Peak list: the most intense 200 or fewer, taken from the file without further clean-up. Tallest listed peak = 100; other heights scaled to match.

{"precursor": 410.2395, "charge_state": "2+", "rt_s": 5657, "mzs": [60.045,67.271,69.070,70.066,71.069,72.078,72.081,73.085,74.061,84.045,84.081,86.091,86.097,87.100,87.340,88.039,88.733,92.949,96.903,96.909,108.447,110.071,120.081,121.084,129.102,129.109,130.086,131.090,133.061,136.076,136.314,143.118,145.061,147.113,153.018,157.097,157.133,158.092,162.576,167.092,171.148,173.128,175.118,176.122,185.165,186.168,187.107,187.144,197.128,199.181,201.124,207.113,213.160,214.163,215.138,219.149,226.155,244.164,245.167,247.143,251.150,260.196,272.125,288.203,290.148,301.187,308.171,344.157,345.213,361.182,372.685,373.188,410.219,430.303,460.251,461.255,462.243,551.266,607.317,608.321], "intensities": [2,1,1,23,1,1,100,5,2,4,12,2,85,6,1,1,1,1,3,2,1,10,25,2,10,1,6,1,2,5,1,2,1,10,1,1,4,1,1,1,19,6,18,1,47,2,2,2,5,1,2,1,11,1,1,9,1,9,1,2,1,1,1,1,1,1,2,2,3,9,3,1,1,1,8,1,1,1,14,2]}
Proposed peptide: LVFVADR
Assignment confidence: 98%
Modifications: none
Molecular formula: C38H62N10O10
Cleavages seen: 5 of 6
Precursor neutral mass: 818.464 Da
Fragment ions:
| m/z | ion |
|---|---|
| 72.081 | Imm-V |
| 73.085 | Imm-V isotope |
| 86.097 | Imm-L/I |
| 87.100 | Imm-L/I isotope |
| 88.039 | Imm-D |
| 120.081 | Imm-F |
| 121.084 | Imm-F isotope |
| 158.092 | y1-NH3 |
| 175.118 | y1 |
| 176.122 | y1 isotope |
| 185.165 | a2 |
| 186.168 | a2 isotope |
| 213.160 | b2 |
| 214.163 | b2 isotope |
| 219.149 | VF-CO internal |
| 247.143 | VF internal |
| 290.148 | y2 |
| 344.157 | y3-NH3 |
| 361.182 | y3 |
| 460.251 | y4 |
| 461.255 | y4 isotope |
| 607.317 | y5 |
| 608.321 | y5 isotope |

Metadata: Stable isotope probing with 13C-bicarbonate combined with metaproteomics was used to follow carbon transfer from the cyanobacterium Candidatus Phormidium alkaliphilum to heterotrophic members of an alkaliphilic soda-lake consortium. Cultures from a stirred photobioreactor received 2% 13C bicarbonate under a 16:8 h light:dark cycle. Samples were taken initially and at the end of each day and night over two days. Sample conditions: organism: cyanobacterial consortium (Candidatus Phormidium alkaliphilum with heterotrophic bacteria); material: cell pellet; treatment: 13C-bicarbonate (2% 13C); setting: stirred photobioreactor, 16:8 h light:dark. The digestion used trypsin. The instrument was Q Exactive, and the fragmentation method was HCD.